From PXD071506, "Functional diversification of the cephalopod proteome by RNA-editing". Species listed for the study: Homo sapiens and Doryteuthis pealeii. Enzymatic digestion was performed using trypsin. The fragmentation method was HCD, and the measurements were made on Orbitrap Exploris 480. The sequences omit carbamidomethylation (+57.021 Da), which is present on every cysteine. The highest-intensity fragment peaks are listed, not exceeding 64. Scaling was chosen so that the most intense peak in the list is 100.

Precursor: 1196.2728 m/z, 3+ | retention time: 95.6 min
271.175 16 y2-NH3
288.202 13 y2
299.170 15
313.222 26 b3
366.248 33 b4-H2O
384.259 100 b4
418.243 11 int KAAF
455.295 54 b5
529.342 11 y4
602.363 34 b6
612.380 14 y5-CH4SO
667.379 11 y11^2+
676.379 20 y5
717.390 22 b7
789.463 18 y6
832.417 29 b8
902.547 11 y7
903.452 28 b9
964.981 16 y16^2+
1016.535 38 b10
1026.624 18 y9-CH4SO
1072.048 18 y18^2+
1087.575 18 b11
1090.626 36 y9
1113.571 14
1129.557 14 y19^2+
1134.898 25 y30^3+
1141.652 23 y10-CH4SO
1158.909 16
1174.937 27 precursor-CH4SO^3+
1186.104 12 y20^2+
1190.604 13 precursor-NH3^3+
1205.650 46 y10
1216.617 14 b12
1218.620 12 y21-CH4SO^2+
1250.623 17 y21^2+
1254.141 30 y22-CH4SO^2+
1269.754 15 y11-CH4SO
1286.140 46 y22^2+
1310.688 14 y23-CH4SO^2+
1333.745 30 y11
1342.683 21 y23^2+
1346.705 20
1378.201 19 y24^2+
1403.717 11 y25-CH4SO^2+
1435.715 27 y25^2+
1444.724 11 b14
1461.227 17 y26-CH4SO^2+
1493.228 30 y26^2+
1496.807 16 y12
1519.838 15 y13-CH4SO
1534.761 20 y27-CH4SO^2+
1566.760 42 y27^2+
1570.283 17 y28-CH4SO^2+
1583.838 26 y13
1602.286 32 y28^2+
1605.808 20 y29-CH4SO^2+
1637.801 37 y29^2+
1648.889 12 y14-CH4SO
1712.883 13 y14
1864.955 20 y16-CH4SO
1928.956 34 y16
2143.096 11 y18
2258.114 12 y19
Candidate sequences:
#1 LAKAAFDDAIAELDTLSEESYKDSTLIM(ox)QLLR (confidence 0.99)
Modifications: oxidation on M28; Theoretical neutral mass: 3585.8124 Da; Mass error: -4.4 ppm; Intensity explained: 96%; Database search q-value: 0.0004; From protein: 14-3-3 protein epsilon (YWHAE, P62258); Residues: 194-225; Observed mass: 3585.797 Da; Order not shown by the fragments: L1-A2, T15-L16, S17-E18, S24-T25, Q29-L30, L31-R32